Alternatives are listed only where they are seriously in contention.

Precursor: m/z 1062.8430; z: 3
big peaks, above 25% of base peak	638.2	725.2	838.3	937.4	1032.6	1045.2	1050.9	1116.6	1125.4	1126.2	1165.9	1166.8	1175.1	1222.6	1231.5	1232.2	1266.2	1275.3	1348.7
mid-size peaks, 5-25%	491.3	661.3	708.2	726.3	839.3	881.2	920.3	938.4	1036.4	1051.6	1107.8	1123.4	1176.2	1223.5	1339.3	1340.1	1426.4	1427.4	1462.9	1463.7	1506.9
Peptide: Q[+0.9840]LYEEEIRELQSQISDTSVVLSM[+15.9949]DNSR 25% or QLYEEEIRELQ[+0.9840]SQISDTSVVLSM[+15.9949]DNSR 25% or QLYEEEIRELQSQ[+0.9840]ISDTSVVLSM[+15.9949]DNSR 25% or QLYEEEIR[+0.9840]ELQSQISDTSVVLSM[+15.9949]DNSR 5%
Localization is not certain.
Source protein: Keratin, type II cytoskeletal 8 (KRT8, P05787); Taxon: Homo sapiens; Measured neutral mass: 3185.507 Da
Interpreted peaks, assuming the first: 491.3 is y4 | 638.2 is y5 | 725.2 is y6 | 838.3 is y7 | 937.4 is y8 | 1036.4 is y9 | 1123.4 is y10 | 881.2 is b14^2 | 1032.6 is b17^2 | 1125.4 is b19^2 | 1175.1 is b20^2 | 1231.5 is b21^2 | 1275.3 is b22^2 | 1348.7 is b23^2 | 1506.9 is b26^2 | 708.2 is y6-17 | 920.3 is y8-17 | 1116.6 is b19-18^2 | 1222.6 is b21-18^2 | 1266.2 is b22-18^2 | 1463.7 is b25^2 or y25-18^2 | 726.3 is y6 13C | 839.3 is y7 13C | 938.4 is y8 13C

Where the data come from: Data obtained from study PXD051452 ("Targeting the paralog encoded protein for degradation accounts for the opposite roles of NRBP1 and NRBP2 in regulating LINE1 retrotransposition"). Derived from Homo sapiens. Experimental condition: strain: MCF-7; material: cells; extract: immunoprecipitate, in-gel trypsin digest. The protease used was trypsin. The fragment scans are low resolution (about ±0.5 m/z).